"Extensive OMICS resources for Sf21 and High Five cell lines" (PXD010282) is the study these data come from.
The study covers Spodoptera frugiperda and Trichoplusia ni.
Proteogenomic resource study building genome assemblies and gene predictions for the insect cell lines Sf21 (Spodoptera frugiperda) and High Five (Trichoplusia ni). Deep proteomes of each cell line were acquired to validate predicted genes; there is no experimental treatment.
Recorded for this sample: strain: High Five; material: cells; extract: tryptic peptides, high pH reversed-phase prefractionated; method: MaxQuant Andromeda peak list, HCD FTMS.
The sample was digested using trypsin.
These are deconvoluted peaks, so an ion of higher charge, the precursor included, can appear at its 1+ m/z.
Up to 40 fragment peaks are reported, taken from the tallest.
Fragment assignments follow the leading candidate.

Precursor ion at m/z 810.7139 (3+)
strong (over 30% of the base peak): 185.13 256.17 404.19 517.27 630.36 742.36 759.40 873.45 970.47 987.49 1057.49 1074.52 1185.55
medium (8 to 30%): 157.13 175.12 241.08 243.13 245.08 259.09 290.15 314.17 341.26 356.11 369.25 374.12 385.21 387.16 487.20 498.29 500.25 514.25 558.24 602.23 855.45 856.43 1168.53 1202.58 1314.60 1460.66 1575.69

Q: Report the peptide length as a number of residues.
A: Residues: 21.

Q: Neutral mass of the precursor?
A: 2429.120 Da, the result of (m/z minus 1.00728) times 3.

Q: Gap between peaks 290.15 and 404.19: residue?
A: Observed difference: 114.04. Matching residue: asparagine (N). Residue mass: 114.04.

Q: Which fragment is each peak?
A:
| m/z | ion |
|---|---|
| 175.12 | y1 +R |
| 290.15 | y2 +D |
| 404.19 | y3 +N |
| 517.27 | y4 +L |
| 630.36 | y5 +I |
| 759.40 | y6 +E |
| 873.45 | y7 +N |
| 987.49 | y8 +N |
| 1074.52 | y9 +S |
| 1202.58 | y10 +Q |
| 1460.66 | y12 +EE |
| 1575.69 | y13 +D |
| 185.13 | b2 +IA |
| 256.17 | b3 +A |
| 369.25 | b4 +L |
| 498.29 | b5 +E |
| 742.36 | b7 +ED |
| 855.45 | b8 +L |
| 970.47 | b9 +D |
| 387.16 | y3-17 |
| 500.25 | y4-17 |
| 1057.49 | y9-17 |
| 1185.55 | y10-17 |
| 1314.60 | y11-17 |
| 157.13 | a2 |
| 341.26 | a4 |
| 241.08 | internal EE-18 |
| 243.13 | internal LE |
| 245.08 | internal ED |
| 259.09 | internal EE |
| 314.17 | internal ALE |
| 356.11 | internal EED-18 |
| 374.12 | internal EED |
| 385.21 | internal AALE |
| 487.20 | internal LEED |

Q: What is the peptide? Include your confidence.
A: IAALEEDLDEEQSNNEILNDR
Conf.: high, 99%

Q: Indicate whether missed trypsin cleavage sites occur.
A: It has none.

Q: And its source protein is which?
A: LOW QUALITY PROTEIN: myosin heavy chain, non-muscle (LOC118264677, A0A9R0E7Q1, Spodoptera frugiperda), residues 1738 to 1758 (shared; other genes: 2).

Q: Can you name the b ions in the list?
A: b2, b3, b4, b5, b7, b8 and b9.

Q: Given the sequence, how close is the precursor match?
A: The m/z calculates to 810.7137, so the error is +0.2 ppm.